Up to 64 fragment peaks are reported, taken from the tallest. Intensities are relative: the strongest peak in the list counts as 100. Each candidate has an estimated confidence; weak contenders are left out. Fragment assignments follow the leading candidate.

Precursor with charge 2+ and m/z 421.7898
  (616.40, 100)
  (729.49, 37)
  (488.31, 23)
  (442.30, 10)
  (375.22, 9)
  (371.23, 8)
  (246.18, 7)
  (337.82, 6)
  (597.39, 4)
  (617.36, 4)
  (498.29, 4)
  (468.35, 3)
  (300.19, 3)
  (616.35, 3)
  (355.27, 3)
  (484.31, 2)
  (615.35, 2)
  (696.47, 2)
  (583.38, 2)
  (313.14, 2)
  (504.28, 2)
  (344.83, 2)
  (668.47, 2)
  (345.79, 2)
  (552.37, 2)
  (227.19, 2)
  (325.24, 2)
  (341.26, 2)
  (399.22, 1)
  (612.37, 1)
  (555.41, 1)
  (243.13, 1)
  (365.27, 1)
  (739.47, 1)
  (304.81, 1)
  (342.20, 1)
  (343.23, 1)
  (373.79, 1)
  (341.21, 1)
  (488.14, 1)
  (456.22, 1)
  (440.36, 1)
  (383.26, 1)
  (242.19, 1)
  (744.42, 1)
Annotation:
m/z 246.18: y_2
m/z 375.22: y_3
m/z 488.31: y_4
m/z 616.40: y_5
m/z 729.49: y_6
m/z 355.27: b_3
m/z 468.35: b_4
m/z 597.39: b_5
m/z 696.47: b_6
m/z 300.19: y_5-NH3(2+)
m/z 440.36: a_4
m/z 668.47: a_6
m/z 242.19: internal IK
m/z 243.13: internal LE
m/z 342.20: internal LEV
m/z 371.23: internal KLE
m/z 484.31: internal IKLE
Proposed sequence: LIKLEVK [50%]; or ILKLEVK [50%]

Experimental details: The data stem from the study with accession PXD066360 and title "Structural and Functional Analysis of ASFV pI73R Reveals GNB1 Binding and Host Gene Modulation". This one is from Sus scrofa domesticus. Sample conditions: strain: WSL (wild boar lung cell line); material: cells; genotype: overexpression of ASFV pI73R-GFP. Protein digestion was performed with trypsin. Tandem mass spectra were obtained on timsTOF Pro.